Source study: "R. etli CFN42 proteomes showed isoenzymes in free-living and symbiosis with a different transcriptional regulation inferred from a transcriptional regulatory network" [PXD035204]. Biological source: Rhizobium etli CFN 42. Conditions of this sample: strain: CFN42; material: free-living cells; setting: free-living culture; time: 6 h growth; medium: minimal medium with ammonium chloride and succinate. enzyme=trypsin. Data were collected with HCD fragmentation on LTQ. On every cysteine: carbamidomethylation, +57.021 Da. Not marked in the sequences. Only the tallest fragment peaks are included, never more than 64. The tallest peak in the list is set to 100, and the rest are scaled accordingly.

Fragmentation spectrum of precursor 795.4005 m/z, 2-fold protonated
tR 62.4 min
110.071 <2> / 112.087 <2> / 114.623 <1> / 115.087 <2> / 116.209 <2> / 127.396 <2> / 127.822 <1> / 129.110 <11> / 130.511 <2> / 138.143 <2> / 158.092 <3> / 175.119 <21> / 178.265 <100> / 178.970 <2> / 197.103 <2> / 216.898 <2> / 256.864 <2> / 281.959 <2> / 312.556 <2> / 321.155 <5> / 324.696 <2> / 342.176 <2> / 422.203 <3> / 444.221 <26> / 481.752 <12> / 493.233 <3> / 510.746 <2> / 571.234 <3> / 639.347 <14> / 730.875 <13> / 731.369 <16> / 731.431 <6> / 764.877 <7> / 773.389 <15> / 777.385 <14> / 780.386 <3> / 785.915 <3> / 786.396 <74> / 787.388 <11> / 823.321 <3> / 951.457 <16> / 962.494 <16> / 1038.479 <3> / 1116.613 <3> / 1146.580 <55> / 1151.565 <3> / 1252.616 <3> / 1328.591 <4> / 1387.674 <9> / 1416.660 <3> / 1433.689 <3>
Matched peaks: Imm-R-17 = 112.087; y1-17 = 158.092; y1 = 175.119; y2-17 = 321.155; y3-17 = 422.203; b4 = 444.221; y8(2+) = 481.752; b10-18(2+) = 510.746; y5 = 639.347; y13(2+) = 730.875; precursor-18(2+) = 786.396; b9 = 951.457; y8 = 962.494; b10 = 1038.479; y10 = 1146.580; b11 = 1151.565; b12 = 1252.616
Best match: ETGRPSPPESLTYR - 99%
Chemical formula: C68H108N20O24
Monoisotopic mass: 1588.7845 Da
Bonds covered: 8 of 13
Neutral mass: 1588.786 Da
Order not fixed by the main ion series: T2-R4, P5-S6, P7-E9